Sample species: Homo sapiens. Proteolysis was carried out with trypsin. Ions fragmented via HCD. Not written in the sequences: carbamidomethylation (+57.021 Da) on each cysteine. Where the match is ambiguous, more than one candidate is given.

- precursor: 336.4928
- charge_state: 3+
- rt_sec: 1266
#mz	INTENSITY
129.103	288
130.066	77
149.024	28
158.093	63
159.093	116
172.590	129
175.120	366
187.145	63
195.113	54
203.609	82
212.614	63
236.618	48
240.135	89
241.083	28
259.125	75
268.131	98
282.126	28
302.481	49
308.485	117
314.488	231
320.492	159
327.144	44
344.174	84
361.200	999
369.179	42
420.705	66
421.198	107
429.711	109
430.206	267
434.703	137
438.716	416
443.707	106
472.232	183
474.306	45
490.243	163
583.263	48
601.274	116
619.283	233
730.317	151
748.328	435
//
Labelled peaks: 175.120 y1 | 361.200 y2 | 490.243 y3 | 619.283 y4 | 748.328 y5 | 438.716 y6²⁺ | 158.093 y1-NH3 | 344.174 y2-NH3 | 172.590 y2-NH3²⁺ | 472.232 y3-H2O | 236.618 y3-H2O²⁺ | 601.274 y4-H2O | 730.317 y5-H2O | 429.711 y6-H2O²⁺ | 430.206 y6-NH3²⁺ | 159.093 imm W
Possible peptides: {"MKEEEWR": 0.99}
Mods: none
Formula: C43H66N12O14S
Intensity explained: 65%
Bonds covered: 6 of 6
Taxon: Homo sapiens
Residues whose order the peaks leave open: none